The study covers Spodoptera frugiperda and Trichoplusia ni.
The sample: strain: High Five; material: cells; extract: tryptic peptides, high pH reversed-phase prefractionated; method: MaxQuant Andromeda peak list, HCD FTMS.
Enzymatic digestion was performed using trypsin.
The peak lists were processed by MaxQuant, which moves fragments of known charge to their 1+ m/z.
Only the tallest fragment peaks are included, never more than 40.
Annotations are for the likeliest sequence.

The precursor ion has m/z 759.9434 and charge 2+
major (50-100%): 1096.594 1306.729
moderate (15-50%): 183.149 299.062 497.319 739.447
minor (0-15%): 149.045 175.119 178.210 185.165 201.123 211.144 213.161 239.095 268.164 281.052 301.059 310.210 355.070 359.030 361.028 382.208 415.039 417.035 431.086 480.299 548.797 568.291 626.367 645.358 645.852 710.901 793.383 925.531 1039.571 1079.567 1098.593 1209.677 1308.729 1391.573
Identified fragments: 175.119 = y1, 183.149 = internal LP-CO, 185.165 = a2, 211.144 = internal LP, 213.161 = b2, 268.164 = internal PIG, 310.210 = b3, 382.208 = internal PIGN, 480.299 = y4-NH3, 497.319 = y4, 548.797 = y9++, 568.291 = internal PIGNW, 626.367 = y5, 645.358 = y11-NH3++, 739.447 = y6, 925.531 = y7, 1039.571 = y8, 1079.567 = y9-NH3, 1096.594 = y9, 1209.677 = y10, 1306.729 = y11
Top candidate: VLPIGNWIEPPKR, 99%
Modified residues: none
Elemental formula: C72H115N19O17
Mass error: +0.3 ppm
Intensity explained: 77%
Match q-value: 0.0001
Neutral mass: 1517.872 Da
Order not shown by the fragments: V1-L2, P10-K12